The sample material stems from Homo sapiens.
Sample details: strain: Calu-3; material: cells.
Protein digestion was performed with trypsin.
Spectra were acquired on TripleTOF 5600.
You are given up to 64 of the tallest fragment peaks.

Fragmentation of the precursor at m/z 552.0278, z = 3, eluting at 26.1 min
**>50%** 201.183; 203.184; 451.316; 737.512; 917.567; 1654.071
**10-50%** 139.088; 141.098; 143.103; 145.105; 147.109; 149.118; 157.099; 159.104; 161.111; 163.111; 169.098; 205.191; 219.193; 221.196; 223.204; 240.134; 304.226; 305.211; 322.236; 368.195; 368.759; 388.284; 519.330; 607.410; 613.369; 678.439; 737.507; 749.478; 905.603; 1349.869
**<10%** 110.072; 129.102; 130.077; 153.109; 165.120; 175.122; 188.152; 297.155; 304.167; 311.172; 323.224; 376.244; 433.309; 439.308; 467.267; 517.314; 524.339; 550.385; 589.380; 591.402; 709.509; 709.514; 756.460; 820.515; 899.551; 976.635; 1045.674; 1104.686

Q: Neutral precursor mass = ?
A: Neutral mass: 1653.062 Da; formula: (m/z − 1.00728) × 3.

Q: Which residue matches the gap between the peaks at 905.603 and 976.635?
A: They sit 71.032 apart, and that matches alanine (A) (residue mass 71.037).

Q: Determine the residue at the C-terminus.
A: That is lysine (K).

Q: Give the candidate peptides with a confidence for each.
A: (itraq8)-K(itraq8)PAAAGVK(itraq8)
ID confidence: near certain, 99%

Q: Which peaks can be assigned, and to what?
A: int(PAA) at 240.134, whole tag at 305.211, int(PAAA) at 311.172, y(1)-H2O at 433.309, y(1) at 451.316, b(5)²⁺ at 524.339, y(2) at 550.385, y(3) at 607.410, y(4) at 678.439, a(1) at 709.514, b(1) at 737.512, y(5) at 749.478, y(6) at 820.515, b(3) at 905.603, y(7) at 917.567, b(4) at 976.635, b(6) at 1104.686, parent at 1654.071

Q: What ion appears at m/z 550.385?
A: At m/z 550.385 the ion is y(2), which denotes the last 2 residues (VK), charge 1+.

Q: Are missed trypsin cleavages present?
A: It has none.